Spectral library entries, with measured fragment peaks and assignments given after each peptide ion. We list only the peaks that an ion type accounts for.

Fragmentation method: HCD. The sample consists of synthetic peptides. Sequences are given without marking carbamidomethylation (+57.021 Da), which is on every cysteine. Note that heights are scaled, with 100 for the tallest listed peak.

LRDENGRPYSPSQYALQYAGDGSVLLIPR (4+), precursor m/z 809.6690
(136.076,34%) = imm Y
(242.150,8%) = int LQ
(272.172,100%) = y(2)
(385.256,59%) = y(3)
(498.340,35%) = y(4)
(555.267,9%) = b(14)+++
(578.945,28%) = b(15)+++
(611.424,46%) = y(5)
(616.641,19%) = b(16)+++
(630.850,10%) = y(12)++
(659.325,20%) = b(17)+++
(710.491,17%) = y(6)
(713.681,42%) = b(18)+++
(737.362,21%) = b(19)+++
(750.857,13%) = b(13)++
(797.538,7%) = y(7)
(805.160,18%) = precursor-H2O++++
(813.711,8%) = b(22)+++
(832.398,20%) = b(14)++
(842.728,8%) = b(23)+++
(854.558,18%) = y(8)
(867.915,65%) = b(15)++
(875.755,7%) = b(24)+++
(913.451,18%) = b(25)+++
(913.779,34%) = b(25)+++ isotope
(924.457,32%) = b(16)++
(951.147,15%) = b(26)+++
(969.579,10%) = y(9)
(988.488,73%) = b(17)++
(1026.595,51%) = y(10)
(1070.016,15%) = b(18)++
(1097.638,21%) = y(11)
(1105.537,8%) = b(19)++
(1106.032,15%) = b(19)++ isotope
(1254.578,12%) = b(23)-H2O++
(1260.693,11%) = y(12)
(1313.123,10%) = b(24)++
ID confidence: high

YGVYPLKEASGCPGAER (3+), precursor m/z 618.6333
(133.043,2%) = imm C(cam)
(136.076,13%) = imm Y
(175.119,1%) = y(1)
(221.092,17%) = b(2)
(235.144,2%) = int VY-CO
(263.139,2%) = int VY
(265.140,24%) = y(5)++
(320.160,34%) = b(3)
(339.240,1%) = int PLK
(345.155,4%) = y(6)++
(417.182,3%) = y(8)++
(432.221,3%) = y(4)
(455.228,13%) = a(4)
(475.754,1%) = b(8)++
(483.223,15%) = b(4)
(511.268,4%) = b(9)++
(512.250,5%) = y(5)-NH3
(529.273,62%) = y(5)
(539.320,1%) = int PLKEA
(554.785,3%) = b(10)++
(581.274,3%) = y(11)++
(583.297,2%) = b(11)++
(612.630,7%) = precursor-H2O+++
(612.963,14%) = precursor-NH3+++
(626.354,2%) = int PLKEAS
(637.807,2%) = y(12)++
(654.305,3%) = b(12)-H2O++
(663.313,14%) = b(12)++
(677.331,3%) = y(13)-H2O++
(686.338,100%) = y(13)++
(689.305,6%) = y(6)
(693.359,2%) = b(6)
(746.325,7%) = y(7)
(758.865,2%) = y(14)-H2O++
(767.870,74%) = y(14)++
(817.405,14%) = y(15)++
(833.358,7%) = y(8)
(845.914,19%) = y(16)++
(904.394,1%) = y(9)
(950.495,1%) = b(8)
(1021.535,3%) = b(9)
(1033.446,2%) = y(10)
(1108.563,2%) = b(10)
(1165.586,3%) = b(11)
(1325.620,5%) = b(12)
ID confidence: high